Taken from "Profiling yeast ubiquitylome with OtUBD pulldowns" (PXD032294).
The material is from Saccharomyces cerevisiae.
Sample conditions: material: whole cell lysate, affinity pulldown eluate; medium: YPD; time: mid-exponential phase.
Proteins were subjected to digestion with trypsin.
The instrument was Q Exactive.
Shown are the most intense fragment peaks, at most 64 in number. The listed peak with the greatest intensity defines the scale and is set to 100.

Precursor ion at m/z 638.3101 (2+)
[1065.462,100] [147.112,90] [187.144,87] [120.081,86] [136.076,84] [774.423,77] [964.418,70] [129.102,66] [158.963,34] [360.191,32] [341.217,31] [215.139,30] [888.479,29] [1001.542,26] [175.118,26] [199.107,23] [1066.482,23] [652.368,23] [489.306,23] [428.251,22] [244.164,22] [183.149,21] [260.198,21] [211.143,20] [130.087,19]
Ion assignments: y1 at 147.11, y2 at 260.20, y4 at 489.31, y5 at 652.37, y7 at 964.42, y8 at 1065.46, b2 at 211.14, y1-H2O at 129.10, y1-NH3 at 130.09, a2 at 183.15, int TL-CO at 187.14, int PT at 199.11, int TL at 215.14, imm. Y at 136.08
Call: LPTC[Methylthio]YYQTLK - 99%
Mods: methylthio (MMTS) blocking on C4
Calculated mass: 1274.6039 Da
Error: +1.4 ppm
Share of listed intensity explained: 62%
From protein: GTPase-activating protein BEM2/IPL2 (BEM2, P39960)
Protein positions: 2093-2102
Taxon: Saccharomyces cerevisiae
Residues the ladder does not order: L1-P2, C4-Y5, Q7-T8